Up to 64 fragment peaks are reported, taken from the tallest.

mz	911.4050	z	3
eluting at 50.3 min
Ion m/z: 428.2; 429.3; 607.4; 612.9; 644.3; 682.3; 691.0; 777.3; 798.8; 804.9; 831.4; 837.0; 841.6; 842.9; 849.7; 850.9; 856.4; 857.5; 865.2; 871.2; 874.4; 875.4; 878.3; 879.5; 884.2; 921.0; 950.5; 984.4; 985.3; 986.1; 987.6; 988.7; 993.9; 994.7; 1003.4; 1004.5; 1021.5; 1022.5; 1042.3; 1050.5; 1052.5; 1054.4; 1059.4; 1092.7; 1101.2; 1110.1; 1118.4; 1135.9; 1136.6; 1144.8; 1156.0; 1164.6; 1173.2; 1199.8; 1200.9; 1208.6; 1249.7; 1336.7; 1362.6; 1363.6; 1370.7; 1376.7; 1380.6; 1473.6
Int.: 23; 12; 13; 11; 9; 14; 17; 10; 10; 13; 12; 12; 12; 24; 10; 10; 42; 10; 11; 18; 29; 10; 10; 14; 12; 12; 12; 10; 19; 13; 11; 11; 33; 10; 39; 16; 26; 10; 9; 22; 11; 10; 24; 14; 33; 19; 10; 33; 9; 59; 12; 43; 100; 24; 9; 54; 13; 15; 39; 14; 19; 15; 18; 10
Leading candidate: not identified
Neutral mass: 2731.193 Da

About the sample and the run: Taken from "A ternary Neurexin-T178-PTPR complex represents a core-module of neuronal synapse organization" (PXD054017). Species listed for the study: Mus musculus and Rattus norvegicus. Recorded for this sample: material: brain membrane fraction; treatment: affinity purification with anti-XKR6; method: Orbitrap Elite, CID top10. Digestion of the proteins employed trypsin. The fragment scans are low resolution (about ±0.5 m/z).